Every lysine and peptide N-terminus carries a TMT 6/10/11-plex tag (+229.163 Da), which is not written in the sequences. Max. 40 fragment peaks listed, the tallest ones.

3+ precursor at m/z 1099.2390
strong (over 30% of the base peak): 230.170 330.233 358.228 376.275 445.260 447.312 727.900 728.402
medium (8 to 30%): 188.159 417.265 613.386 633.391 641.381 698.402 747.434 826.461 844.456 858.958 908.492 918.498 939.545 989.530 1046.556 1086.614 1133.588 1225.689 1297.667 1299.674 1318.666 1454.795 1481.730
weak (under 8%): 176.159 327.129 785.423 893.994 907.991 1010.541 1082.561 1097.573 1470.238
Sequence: QSPVGQLFRPDNFVYGQSGAGNNWAK - 0.99
Mods: only the fixed ones
Calculated monoisotopic mass: 3294.6940 Da
Precursor error: +0.4 ppm
Bond coverage: 18 of 25
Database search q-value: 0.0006
Protein match: Tubulin beta chain (betaTub97EF, Q9VAX7)
Location: 78-103
Measured neutral mass: 3294.695 Da
Residues whose order the peaks leave open: P3-V4, R9-D11, N12-V14, G16-Q17, G21-N22
Annotation:
y1 376.275
y2 447.312
y3 633.391
y4 747.434
y6 918.498
y7 989.530
y8 1046.556
y9 1133.588
y11 1318.666
y12 1481.730
b1 358.228
b2 445.260
b4 641.381
b5 698.402
b6 826.461
b7 939.545
b8 1086.614
b11 1454.795
b11²⁺ 727.900
b14²⁺ 907.991
y5-NH3 844.456
b9-NH3 1225.689
a1 330.233
a2 417.265
a4 613.386
int. PDN 327.129
cleaved tag 230.170
b11²⁺ M+1 728.402
b14²⁺ M+1 908.492

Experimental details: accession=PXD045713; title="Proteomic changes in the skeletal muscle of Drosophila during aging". The sample under study is from Drosophila melanogaster. Experimental condition: run type: fraction series; strain: w1118; material: thorax (skeletal muscle), male; mixed conditions: age 1 week and 8 weeks; fraction: 7. The protein sample was treated with trypsin for digestion. Note that the data were acquired on Orbitrap Fusion with HCD fragmentation.